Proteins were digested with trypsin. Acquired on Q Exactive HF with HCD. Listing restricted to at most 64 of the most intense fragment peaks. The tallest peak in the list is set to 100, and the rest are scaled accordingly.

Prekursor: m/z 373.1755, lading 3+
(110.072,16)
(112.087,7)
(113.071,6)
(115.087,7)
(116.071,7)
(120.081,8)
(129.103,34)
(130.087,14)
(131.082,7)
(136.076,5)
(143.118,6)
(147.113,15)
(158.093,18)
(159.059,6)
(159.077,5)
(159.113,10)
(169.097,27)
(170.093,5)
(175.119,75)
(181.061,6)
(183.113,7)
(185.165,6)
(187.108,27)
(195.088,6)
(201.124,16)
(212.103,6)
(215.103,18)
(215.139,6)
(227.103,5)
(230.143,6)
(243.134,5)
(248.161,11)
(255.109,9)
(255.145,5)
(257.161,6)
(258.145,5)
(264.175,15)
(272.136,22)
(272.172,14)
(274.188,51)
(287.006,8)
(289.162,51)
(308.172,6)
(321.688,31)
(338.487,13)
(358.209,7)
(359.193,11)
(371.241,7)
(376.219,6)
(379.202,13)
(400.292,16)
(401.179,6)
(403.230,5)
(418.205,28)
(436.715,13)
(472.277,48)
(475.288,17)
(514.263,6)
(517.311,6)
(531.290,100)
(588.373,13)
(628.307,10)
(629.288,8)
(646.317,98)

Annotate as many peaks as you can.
{"y1": 175.119, "y2": 272.172, "y3": 371.241, "y4²⁺": 264.175, "y5²⁺": 321.688, "y6²⁺": 379.202, "y7²⁺": 436.715, "y1-NH3": 158.093, "y2-NH3": 255.145, "imm R-NH3": 112.087}

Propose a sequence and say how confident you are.
NMDDDRVPR (99%)